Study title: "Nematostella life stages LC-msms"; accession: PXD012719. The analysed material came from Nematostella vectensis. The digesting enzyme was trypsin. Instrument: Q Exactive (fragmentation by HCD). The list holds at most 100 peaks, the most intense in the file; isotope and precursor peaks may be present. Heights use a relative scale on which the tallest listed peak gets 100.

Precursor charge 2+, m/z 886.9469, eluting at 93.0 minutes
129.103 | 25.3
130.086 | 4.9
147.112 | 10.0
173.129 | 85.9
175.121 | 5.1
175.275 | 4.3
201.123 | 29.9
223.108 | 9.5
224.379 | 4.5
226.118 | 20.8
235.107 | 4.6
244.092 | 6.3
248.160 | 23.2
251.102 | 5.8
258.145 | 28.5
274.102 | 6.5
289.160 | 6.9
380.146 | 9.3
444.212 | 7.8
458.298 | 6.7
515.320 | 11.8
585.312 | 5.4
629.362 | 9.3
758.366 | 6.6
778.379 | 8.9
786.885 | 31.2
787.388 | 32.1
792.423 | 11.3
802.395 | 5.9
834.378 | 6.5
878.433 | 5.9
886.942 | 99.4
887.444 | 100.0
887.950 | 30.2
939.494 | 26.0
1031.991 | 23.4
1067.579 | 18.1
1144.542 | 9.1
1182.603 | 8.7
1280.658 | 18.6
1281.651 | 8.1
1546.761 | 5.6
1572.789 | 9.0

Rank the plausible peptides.
#1 SIGADFDKFYNGPLTK | 99%

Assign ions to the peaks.
147.112 → y(1)
248.160 → y(2)
458.298 → y(4)
515.320 → y(5)
629.362 → y(6)
792.423 → y(7)
939.494 → y(8)
1067.579 → y(9)
1182.603 → y(10)
1572.789 → y(14)
786.885 → y(14)²⁺
201.123 → b(2)
258.145 → b(3)
444.212 → b(5)
1144.542 → b(10)
129.103 → y(1)-H2O
130.086 → y(1)-NH3
778.379 → y(14)-NH3²⁺
173.129 → a(2)
878.433 → parent-NH3²⁺
886.942 → parent²⁺
244.092 → internal GAD
787.388 → y(14)²⁺+i
887.444 → parent²⁺+i
887.950 → parent²⁺+2i

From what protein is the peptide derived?
Uncharacterized protein (NEMVEDRAFT_v1g243369, A7S7F4), residues 96 to 111.

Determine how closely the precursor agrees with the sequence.
+0.6 ppm, based on a calculated m/z of 886.9463.

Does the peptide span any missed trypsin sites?
The number of missed sites is 1: after K8.